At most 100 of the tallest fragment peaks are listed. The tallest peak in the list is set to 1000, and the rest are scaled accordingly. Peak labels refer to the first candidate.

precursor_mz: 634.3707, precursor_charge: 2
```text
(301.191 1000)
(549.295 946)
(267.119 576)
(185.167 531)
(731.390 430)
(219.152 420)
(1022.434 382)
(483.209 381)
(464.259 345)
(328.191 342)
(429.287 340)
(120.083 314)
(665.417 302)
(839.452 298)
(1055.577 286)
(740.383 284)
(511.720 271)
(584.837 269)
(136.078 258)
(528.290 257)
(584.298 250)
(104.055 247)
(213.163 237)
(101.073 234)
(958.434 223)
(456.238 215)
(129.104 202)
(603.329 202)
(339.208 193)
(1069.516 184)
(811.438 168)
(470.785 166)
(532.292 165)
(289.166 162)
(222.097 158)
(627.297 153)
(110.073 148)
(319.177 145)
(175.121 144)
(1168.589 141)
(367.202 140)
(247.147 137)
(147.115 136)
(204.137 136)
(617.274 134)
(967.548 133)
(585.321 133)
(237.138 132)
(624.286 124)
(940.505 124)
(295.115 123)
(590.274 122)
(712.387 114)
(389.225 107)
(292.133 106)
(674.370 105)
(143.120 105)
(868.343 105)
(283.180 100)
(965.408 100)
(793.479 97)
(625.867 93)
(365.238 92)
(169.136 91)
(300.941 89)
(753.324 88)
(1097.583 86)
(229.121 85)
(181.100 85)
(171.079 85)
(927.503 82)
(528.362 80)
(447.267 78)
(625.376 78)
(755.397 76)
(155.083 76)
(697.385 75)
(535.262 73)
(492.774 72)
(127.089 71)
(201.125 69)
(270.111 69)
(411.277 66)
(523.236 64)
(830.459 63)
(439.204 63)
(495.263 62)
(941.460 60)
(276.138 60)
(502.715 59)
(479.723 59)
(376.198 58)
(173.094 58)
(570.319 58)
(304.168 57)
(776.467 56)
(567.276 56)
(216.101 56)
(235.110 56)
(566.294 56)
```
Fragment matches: 147.115: y1, 204.137: y2, 301.191: y3, 429.287: y4, 528.362: y5, 665.417: y6, 793.479: y7, 1055.577: y9, 528.290: y9++, 584.837: y10++, 213.163: b2, 328.191: b3, 740.383: b6, 839.452: b7, 967.548: b8, 129.104: y1-H2O, 283.180: y3-H2O, 411.277: y4-H2O, 185.167: a2, 712.387: a6, 101.073: immonium Q, 110.073: immonium H, 120.083: immonium F
Ranked matches:
  VLDFQHVKPGK, near certain, 99%
Molecular formula: C59H94N16O15 | Theoretical neutral mass: 1266.7085 Da | Explained intensity: 34% | Backbone bonds with an ion: 10 of 10 | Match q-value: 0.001 | Observed mass: 1266.727 Da
Further peaks fit a co-eluting peptide: VFGPDETM[+15.9949]SNR, 2+, precursor 634.79. Ions: 175.121: y1, 247.147: b2, 289.166: y2, 304.168: b3, 376.198: y3, 523.236: y4, 624.286: y5, 753.324: y6, 965.408: y8, 1022.434: y9

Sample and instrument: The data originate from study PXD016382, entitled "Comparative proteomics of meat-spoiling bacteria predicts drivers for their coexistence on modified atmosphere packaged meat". Experimental condition: material: bacterial cells; medium: meat simulation medium; time: exponential growth phase. Peptides were generated by digestion with trypsin. The mass spectrometer used was Q Exactive HF-X, with HCD as the fragmentation method.